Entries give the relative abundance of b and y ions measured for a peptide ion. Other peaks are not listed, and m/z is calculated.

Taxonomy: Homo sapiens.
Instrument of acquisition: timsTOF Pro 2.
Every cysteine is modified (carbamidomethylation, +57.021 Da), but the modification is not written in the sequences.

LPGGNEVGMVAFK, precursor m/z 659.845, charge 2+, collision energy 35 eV
(294.181, 27) [y(2)] (365.218, 63) [y(3)] (439.230, 45) [b(5)] (464.287, 53) [y(4)] (568.273, 24) [b(6)] (595.327, 16) [y(5)]
(652.349, 100) [y(6)] (667.341, 52) [b(7)] (724.362, 26) [b(8)] (751.417, 85) [y(7)] (855.403, 56) [b(9)] (880.460, 46) [y(8)]
(954.471, 38) [b(10)] (994.503, 11) [y(9)] (1025.508, 17) [b(11)] (1051.524, 9) [y(10)] (1108.546, 95) [y(11)] (1205.598, 23) [y(12)]

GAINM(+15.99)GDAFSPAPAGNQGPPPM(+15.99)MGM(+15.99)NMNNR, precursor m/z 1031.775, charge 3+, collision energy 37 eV
(403.205, 58) [y(3)] (503.228, 58) [b(5)] (534.245, 63) [y(4)] (560.250, 44) [b(6)] (648.288, 57) [y(5)] (662.767, 100) [y(11)²⁺]
(675.277, 57) [b(7)] (711.293, 35) [y(12)²⁺] (739.804, 84) [y(13)²⁺] (746.314, 46) [b(8)] (795.324, 60) [y(6)] (803.833, 57) [y(14)²⁺]
(893.382, 49) [b(9)] (973.410, 55) [y(18)²⁺] (980.414, 63) [b(10)] (1057.455, 88) [y(20)²⁺] (1100.971, 56) [y(21)²⁺] (1421.579, 15) [y(12)]

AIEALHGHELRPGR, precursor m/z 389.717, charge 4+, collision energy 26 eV
(329.193, 34) [y(3)] (385.208, 82) [b(4)] (432.744, 55) [y(7)²⁺] (461.254, 94) [y(8)²⁺] (498.292, 25) [b(5)] (529.784, 100) [y(9)²⁺]
(536.283, 26) [b(10)²⁺] (586.326, 58) [y(10)²⁺] (598.378, 39) [y(5)] (614.333, 73) [b(11)²⁺] (727.421, 28) [y(6)] (864.480, 28) [y(7)]

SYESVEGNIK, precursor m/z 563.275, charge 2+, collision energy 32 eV
(374.240, 38) [y(3)] (431.261, 68) [y(4)] (467.177, 85) [b(4)] (560.304, 100) [y(5)] (659.372, 53) [y(6)] (746.404, 59) [y(7)]
(875.447, 61) [y(8)]